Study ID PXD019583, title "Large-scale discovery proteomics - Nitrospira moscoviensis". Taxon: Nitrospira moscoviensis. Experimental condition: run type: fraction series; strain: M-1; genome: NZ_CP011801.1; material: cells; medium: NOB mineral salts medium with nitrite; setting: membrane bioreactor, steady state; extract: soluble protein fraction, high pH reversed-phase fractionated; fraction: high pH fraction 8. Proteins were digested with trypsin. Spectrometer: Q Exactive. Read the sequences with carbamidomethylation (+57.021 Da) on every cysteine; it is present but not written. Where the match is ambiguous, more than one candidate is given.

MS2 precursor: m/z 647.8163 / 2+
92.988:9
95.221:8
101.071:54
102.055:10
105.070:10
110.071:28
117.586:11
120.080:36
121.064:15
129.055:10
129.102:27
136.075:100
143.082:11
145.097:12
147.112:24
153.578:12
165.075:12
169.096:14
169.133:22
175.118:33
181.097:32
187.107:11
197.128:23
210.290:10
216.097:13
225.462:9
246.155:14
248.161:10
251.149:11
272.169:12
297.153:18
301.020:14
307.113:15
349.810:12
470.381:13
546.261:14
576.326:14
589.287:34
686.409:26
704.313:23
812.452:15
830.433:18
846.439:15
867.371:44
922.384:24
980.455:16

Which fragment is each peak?
m/z 101.071: imm. Q
m/z 102.055: imm. E
m/z 136.075: imm. Y
m/z 169.096: b2-18
m/z 175.118: y1
m/z 187.107: b2
m/z 297.153: b3-18
m/z 589.287: y5
m/z 704.313: y6
m/z 867.371: y7
m/z 980.455: y8

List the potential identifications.
VSQIYDGEVER
Estimated confidence: 99%

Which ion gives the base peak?
The ion imm. Y accounts for m/z 136.075: the immonium ion of tyrosine.

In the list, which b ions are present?
b2.

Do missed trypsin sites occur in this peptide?
No, none.

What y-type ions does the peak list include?
y1, y5, y6, y7 and y8.